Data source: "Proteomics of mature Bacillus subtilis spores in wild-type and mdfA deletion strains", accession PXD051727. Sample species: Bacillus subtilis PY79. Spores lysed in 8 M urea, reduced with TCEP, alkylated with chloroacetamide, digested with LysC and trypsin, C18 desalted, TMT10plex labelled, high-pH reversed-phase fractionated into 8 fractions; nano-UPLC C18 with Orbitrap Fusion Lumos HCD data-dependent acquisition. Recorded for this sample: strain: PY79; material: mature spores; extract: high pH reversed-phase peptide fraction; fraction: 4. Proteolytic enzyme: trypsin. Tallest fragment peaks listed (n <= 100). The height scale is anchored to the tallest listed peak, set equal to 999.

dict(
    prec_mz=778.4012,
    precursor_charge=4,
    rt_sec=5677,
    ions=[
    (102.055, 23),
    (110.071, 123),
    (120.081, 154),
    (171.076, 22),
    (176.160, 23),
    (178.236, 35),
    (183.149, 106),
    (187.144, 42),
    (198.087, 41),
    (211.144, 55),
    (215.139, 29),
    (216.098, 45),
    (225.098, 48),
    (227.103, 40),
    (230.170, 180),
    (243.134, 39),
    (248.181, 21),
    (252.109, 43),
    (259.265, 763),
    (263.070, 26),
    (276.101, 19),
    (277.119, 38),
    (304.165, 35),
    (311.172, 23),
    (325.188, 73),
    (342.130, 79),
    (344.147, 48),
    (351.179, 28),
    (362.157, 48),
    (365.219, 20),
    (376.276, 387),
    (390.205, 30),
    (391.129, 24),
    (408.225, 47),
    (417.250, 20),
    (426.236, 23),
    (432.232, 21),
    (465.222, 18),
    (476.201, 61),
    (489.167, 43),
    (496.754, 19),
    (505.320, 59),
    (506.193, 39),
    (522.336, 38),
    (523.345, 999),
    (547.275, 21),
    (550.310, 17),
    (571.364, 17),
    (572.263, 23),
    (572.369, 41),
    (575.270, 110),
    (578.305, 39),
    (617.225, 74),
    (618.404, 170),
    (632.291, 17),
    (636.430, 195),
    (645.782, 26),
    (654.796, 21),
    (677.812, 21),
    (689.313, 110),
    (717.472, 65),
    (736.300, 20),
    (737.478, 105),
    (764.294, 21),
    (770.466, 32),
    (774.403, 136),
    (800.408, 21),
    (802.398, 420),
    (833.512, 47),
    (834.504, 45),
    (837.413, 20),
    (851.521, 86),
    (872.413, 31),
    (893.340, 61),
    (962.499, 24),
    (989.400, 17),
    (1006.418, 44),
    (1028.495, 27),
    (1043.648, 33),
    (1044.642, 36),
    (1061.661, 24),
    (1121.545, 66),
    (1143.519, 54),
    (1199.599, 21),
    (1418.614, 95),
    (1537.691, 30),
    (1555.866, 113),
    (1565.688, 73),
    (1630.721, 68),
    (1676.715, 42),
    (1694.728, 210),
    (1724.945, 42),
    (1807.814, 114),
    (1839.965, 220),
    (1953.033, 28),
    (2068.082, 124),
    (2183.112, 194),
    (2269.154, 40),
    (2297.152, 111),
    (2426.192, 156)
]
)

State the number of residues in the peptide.
Residues: 25.

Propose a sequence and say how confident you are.
SHHNVGGLPEDM[Oxidation]QFELIEPLNTLFK[TMT6plex] [99%]

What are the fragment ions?
* 376.276 = y1
* 523.345 = y2
* 636.430 = y3
* 737.478 = y4
* 851.521 = y5
* 1061.661 = y7
* 225.098 = b2
* 362.157 = b3
* 476.201 = b4
* 575.270 = b5
* 632.291 = b6
* 689.313 = b7
* 802.398 = b8
* 1028.495 = b10
* 1143.519 = b11
* 572.263 = b11 2+
* 645.782 = b12 2+
* 1418.614 = b13
* 1565.688 = b14
* 1694.728 = b15
* 1807.814 = b16
* 833.512 = y5-H2O
* 1043.648 = y7-H2O
* 344.147 = b3-H2O
* 1630.721 = b15-CH4SO
* 1676.715 = b15-H2O
* 1121.545 = b20-H2O 2+
* 547.275 = a5
* 774.403 = a8
* 1537.691 = a14
* 183.149 = internal LP-CO
* 187.144 = internal TL-CO
* 198.087 = internal NT-H2O
* 211.144 = internal LP
* 215.139 = internal TL
* 216.098 = internal NT
* 227.103 = internal PE
* 243.134 = internal EL
* 252.109 = internal HN
* 263.070 = internal DM[Oxidation]
* 276.101 = internal M[Oxidation]Q
* 277.119 = internal FE
* 325.188 = internal PLN
* 342.130 = internal PED
* 351.179 = internal HNV
* 390.205 = internal FEL
* 391.129 = internal DM[Oxidation]Q
* 426.236 = internal PLNT
* 489.167 = internal PEDM[Oxidation]
* 617.225 = internal PEDM[Oxidation]Q
* 764.294 = internal PEDM[Oxidation]QF
* 102.055 = imm E
* 110.071 = imm H
* 120.081 = imm F
* 230.170 = intact tag

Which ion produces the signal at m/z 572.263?
m/z 572.263 = b11 2+; the first 11 residues (SHHNVGGLPED), charge 2+.

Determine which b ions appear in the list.
b2, b3, b4, b5, b6, b7, b8, b10, b11, b12, b13, b14, b15 and b16.

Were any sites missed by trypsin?
None.

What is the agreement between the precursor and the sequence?
Calculated m/z: 778.4009; error: +0.4 ppm.